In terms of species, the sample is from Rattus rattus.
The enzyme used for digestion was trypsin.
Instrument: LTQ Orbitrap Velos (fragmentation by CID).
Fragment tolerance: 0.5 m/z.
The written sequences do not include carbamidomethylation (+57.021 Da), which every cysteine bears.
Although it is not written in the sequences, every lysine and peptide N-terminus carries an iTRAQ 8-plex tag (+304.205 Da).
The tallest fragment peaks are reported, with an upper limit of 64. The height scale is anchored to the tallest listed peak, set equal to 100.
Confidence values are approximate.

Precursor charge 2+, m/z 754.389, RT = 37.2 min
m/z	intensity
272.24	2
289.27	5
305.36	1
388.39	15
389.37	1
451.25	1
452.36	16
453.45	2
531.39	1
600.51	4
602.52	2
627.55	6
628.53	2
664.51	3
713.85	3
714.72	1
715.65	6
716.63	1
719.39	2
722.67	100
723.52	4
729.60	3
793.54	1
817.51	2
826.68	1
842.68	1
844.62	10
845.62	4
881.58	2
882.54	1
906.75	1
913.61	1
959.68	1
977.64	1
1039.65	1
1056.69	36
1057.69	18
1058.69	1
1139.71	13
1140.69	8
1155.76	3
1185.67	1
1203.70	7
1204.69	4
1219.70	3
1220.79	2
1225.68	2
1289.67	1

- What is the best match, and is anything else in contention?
  M[+15.9949]PDELALENR (99%)

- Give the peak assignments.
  {"289.27": "y2", "452.36": "b1", "453.45": "b1 M+1", "664.51": "b3", "715.65": "y6", "716.63": "y6 M+1", "844.62": "y7", "845.62": "y7 M+1", "977.64": "b6", "1056.69": "y9", "1057.69": "y9 M+1", "1219.70": "b8", "1220.79": "b8 M+1"}

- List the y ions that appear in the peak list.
  y2, y6, y7 and y9.

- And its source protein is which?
  La ribonucleoprotein 4 (Larp4, A0A8I6ABX4, Rattus norvegicus), residues 490 to 499.